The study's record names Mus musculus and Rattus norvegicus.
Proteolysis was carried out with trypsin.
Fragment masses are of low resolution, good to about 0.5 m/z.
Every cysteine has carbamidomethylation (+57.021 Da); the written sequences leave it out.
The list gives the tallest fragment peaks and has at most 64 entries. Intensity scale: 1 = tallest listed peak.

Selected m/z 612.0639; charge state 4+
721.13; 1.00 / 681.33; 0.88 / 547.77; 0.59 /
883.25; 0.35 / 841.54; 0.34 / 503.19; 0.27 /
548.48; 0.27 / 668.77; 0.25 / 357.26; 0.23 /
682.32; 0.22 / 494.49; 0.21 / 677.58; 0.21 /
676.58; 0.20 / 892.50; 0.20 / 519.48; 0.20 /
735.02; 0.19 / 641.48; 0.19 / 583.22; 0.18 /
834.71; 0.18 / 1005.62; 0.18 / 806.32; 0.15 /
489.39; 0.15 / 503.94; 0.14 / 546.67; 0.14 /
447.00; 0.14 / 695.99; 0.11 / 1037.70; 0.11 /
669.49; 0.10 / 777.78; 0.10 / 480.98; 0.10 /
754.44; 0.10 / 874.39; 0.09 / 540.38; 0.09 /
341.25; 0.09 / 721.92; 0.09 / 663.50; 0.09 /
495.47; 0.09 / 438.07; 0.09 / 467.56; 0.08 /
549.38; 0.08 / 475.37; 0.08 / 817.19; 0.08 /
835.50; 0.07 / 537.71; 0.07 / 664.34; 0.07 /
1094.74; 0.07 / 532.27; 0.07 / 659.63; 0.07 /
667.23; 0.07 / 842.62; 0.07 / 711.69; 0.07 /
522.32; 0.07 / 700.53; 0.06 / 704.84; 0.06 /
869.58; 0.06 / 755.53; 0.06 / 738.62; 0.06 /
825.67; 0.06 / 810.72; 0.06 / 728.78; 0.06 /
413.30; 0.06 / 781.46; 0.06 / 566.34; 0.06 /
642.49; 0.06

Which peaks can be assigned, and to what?
357.26 = y_3 +PLK, 494.49 = y_4 +H, 641.48 = y_5 +F, 754.44 = y_6 +L, 841.54 = y_7 +S, 1037.70 = y_9 +PV, 519.48 = y_9^2, 1094.74 = y_10 +G, 547.77 = y_10^2, 677.58 = y_12^2 +QM, 721.13 = y_13^2 +S, 806.32 = y_15^2 +GL, 834.71 = y_16^2 +G, 883.25 = y_17^2 +P, 735.02 = y_21^3, 681.33 = b_6, 341.25 = b_6^2, 835.50 = b_8 +PG, 892.50 = b_9 +G, 447.00 = b_9^2, 1005.62 = b_10 +L, 676.58 = b_13^2 +SQM, 704.84 = b_14^2 +G, 825.67 = y_16-18^2, 695.99 = b_14-18^2, 777.78 = y_14^2 or y_22^3, 495.47 = y_4+i, 642.49 = y_5+i, 682.32 = b_6+i, 755.53 = y_6+i, 842.62 = y_7+i

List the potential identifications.
1. DQTHQAPGGLSQMGPVSLFHPLK (0.99)

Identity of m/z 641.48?
The peak at m/z 641.48 is y_5: the last 5 residues (FHPLK), charge 1+.